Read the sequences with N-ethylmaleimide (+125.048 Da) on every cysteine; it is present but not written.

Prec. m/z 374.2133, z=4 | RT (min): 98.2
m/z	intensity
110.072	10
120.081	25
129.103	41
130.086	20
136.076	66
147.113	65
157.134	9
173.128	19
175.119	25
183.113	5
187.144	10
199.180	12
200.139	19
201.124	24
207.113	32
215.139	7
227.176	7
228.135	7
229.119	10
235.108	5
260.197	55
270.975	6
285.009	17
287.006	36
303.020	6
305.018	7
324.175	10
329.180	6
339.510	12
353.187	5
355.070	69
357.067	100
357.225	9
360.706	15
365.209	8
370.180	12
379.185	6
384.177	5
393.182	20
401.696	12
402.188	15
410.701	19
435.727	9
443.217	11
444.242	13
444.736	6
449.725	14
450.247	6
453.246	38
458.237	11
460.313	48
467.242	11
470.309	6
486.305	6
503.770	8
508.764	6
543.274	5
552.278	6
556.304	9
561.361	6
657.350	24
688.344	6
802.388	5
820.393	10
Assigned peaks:
147.113: y1
260.197: y2
187.144: y3^2
460.313: y4
561.361: y5
820.393: b6
410.701: b6^2
467.242: b7^2
129.103: y1-H2O
130.086: y1-NH3
688.344: b5-H2O
802.388: b6-H2O
401.696: b6-H2O^2
402.188: b6-NH3^2
458.237: b7-H2O^2
508.764: b8-H2O^2
552.278: b9-H2O^2
329.180: int(NLT)
136.076: Imm-Y
Sequences that fit: {"EKRYENLTSIIK": "99%"}
Molecular formula: C66H112N18O21 | Calculated mass: 1492.8249 Da | Error: -0.6 ppm | Intensity explained: 37% | Backbone bonds with an ion: 6 of 11 | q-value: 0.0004 | Observed mass: 1492.824 Da

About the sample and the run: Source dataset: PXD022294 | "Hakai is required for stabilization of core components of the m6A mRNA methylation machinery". Derived from Drosophila melanogaster. Recorded for this sample: strain: S2R+; material: cells; genotype: control knockdown (lacZ dsRNA). Proteins were subjected to digestion with trypsin. Tandem mass spectra were obtained on Q Exactive Plus by means of HCD fragmentation.